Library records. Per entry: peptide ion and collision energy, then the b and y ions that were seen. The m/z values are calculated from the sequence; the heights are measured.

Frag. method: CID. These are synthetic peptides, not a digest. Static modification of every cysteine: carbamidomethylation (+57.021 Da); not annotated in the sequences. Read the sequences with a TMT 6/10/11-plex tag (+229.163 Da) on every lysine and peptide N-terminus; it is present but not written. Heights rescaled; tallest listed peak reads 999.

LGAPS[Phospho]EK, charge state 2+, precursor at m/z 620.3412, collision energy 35
- 343.254: 260 b1
- 376.276: 809 y1
- 400.276: 190 b2
- 449.218: 40 y6++
- 471.313: 999 b3
- 505.318: 769 y2
- 568.366: 120 b4
- 672.317: 300 y3
- 735.364: 50 b5
- 769.369: 320 y4
- 840.407: 100 y5
- 864.407: 180 b6
- 897.428: 120 y6

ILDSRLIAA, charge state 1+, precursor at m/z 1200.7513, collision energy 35
- 456.338: 20 b2
- 543.361: 20 y5
- 571.365: 110 b3
- 630.393: 999 y6
- 658.397: 20 b4
- 745.420: 40 y7
- 814.498: 120 b5
- 858.504: 20 y8
- 927.582: 40 b6
- 1040.667: 60 b7
- 1111.704: 230 b8

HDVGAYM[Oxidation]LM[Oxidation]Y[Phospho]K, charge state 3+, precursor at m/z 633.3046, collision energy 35
- 319.677: 30 b4++
- 355.195: 70 b5++
- 367.229: 20 b1
- 376.276: 310 y1
- 383.674: 250 y3++
- 436.727: 360 b6++
- 440.216: 999 y4++
- 482.256: 200 b2
- 510.245: 849 b7++
- 513.734: 450 y5++
- 566.787: 579 b8++
- 581.324: 140 b3
- 595.265: 300 y6++
- 619.305: 569 y2
- 638.346: 20 b4
- 640.304: 60 b9++
- 659.295: 60 y8++
- 708.829: 90 y9++
- 709.383: 350 b5
- 761.819: 340 b10++
- 766.341: 529 y3
- 872.446: 400 b6
- 879.425: 360 y4
- 1019.482: 380 b7
- 1026.460: 60 y5
- 1132.566: 100 b8

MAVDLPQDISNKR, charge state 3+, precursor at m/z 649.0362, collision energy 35
- 266.692: 10 y2++
- 361.211: 130 b1
- 367.230: 30 y4++
- 423.772: 999 y5++
- 432.248: 170 b2
- 481.285: 50 y6++
- 531.316: 170 b3
- 532.377: 40 y2
- 545.314: 40 y7++
- 593.841: 340 y8++
- 646.420: 10 y3
- 707.896: 90 y10++
- 733.452: 50 y4
- 757.430: 40 y11++
- 759.427: 240 b5
- 792.949: 110 y12++
- 846.536: 50 y5
- 885.995: 140 b12++
- 961.563: 40 y6
- 984.539: 20 b7
- 1089.621: 10 y7
- 1099.566: 210 b8
- 1186.674: 30 y8
- 1299.758: 10 y9

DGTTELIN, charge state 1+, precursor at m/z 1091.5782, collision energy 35
- 345.197: 40 b1
- 402.219: 10 b2
- 503.266: 30 b3
- 604.314: 40 b4
- 733.357: 280 b5
- 747.388: 10 y7
- 846.441: 599 b6
- 959.525: 999 b7

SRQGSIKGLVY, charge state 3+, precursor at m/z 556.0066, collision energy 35
- 182.081: 158 y1
- 237.155: 210 b2++
- 281.150: 210 y2
- 301.185: 105 b3++
- 317.202: 53 b1
- 329.695: 105 b4++
- 373.211: 105 b5++
- 394.234: 263 y3
- 404.760: 53 y5++
- 429.753: 53 b6++
- 451.255: 158 y4
- 473.303: 158 b2
- 533.329: 53 y8++
- 597.358: 53 y9++
- 601.362: 158 b3
- 608.382: 210 b7++
- 636.893: 368 b8++
- 658.383: 53 b4
- 675.409: 210 y10++
- 693.435: 999 b9++
- 742.969: 473 b10++
- 745.415: 263 b5
- 808.513: 158 y5
- 858.500: 53 b6
- 921.597: 53 y6
- 1065.651: 53 y8

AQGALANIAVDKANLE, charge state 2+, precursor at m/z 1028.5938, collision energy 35
- 301.207: 40 b1
- 429.266: 160 b2
- 486.287: 150 b3
- 544.811: 30 y8++
- 557.324: 340 b4
- 658.375: 20 y10++
- 670.409: 340 b5
- 741.446: 280 b6
- 785.954: 40 y13++
- 803.482: 799 y5
- 805.985: 270 b12++
- 814.464: 10 y14++
- 841.504: 410 b13++
- 855.489: 400 b7
- 878.494: 10 y15++
- 898.525: 999 b14++
- 918.509: 280 y6
- 955.067: 759 b15++
- 968.573: 350 b8
- 1017.578: 60 y7
- 1039.610: 190 b9
- 1088.615: 370 y8
- 1138.678: 190 b10
- 1201.699: 120 y9
- 1253.705: 589 b11
- 1315.742: 200 y10
- 1386.779: 200 y11
- 1499.863: 90 y12
- 1570.900: 30 y13
- 1610.963: 20 b12
- 1627.922: 70 y14
- 1755.980: 30 y15